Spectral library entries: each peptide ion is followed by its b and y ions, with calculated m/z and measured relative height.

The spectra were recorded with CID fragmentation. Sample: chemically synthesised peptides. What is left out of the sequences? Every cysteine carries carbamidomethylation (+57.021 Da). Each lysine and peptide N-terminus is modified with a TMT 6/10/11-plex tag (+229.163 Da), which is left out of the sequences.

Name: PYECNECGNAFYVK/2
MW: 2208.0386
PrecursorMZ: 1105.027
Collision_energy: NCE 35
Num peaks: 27
376.276 81 y_1
475.344 58 y_2
490.286 32 b_2
514.292 2 y_7 2+
619.329 83 b_3
638.407 85 y_3
658.829 1 y_9 2+
779.360 31 b_4
785.476 74 y_4
856.513 44 y_5
893.402 64 b_5
970.556 20 y_6
1022.445 100 b_6
1027.577 87 y_7
1182.476 45 b_7
1187.608 86 y_8
1239.497 23 b_8
1316.651 26 y_9
1353.540 73 b_9
1424.577 72 b_10
1430.694 32 y_10
1571.646 81 b_11
1590.724 52 y_11
1719.767 25 y_12
1734.709 67 b_12
1833.777 85 b_13
1882.830 9 y_13

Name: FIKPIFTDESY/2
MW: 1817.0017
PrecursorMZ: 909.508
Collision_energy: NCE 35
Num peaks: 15
377.239 4 b_1
490.323 4 b_2
529.362 9 b_5 2+
602.897 12 b_6 2+
653.420 9 b_7 2+
710.934 100 b_8 2+
761.299 7 y_6
775.455 42 b_9 2+
818.971 44 b_10 2+
847.581 22 b_3
971.436 8 y_8
1057.717 6 b_5
1204.786 4 b_6
1328.694 5 y_9
1441.778 4 y_10

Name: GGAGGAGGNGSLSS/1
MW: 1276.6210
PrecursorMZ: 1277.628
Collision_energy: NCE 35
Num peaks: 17
415.250 11 b_3
472.272 13 b_4
529.293 22 b_5
564.262 1 y_6
600.330 36 b_6
657.352 17 b_7
678.305 1 y_8
714.373 15 b_8
806.364 1 y_10
828.416 50 b_9
863.385 3 y_11
885.438 26 b_10
934.422 2 y_12
972.470 85 b_11
991.444 5 y_13
1085.554 87 b_12
1172.586 100 b_13

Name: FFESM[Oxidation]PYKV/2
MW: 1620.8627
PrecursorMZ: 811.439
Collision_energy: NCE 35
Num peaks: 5
653.350 67 b_3
735.460 100 y_4
740.382 33 b_4
752.899 100 b_8 2+
887.417 33 b_5

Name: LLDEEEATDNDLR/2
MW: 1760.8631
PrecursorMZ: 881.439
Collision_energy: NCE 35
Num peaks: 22
288.203 68 y_2
343.254 17 b_1
403.230 1 y_3
456.338 15 b_2
517.273 45 y_4
571.365 93 b_3
632.300 4 y_5
700.408 19 b_4
733.348 7 y_6
829.450 25 b_5
933.427 15 y_8
958.493 3 b_6
1029.530 20 b_7
1062.470 14 y_9
1130.578 9 b_8
1191.512 62 y_10
1245.605 69 b_9
1306.539 17 y_11
1359.648 4 b_10
1419.623 21 y_12
1474.675 100 b_11
1587.759 9 b_12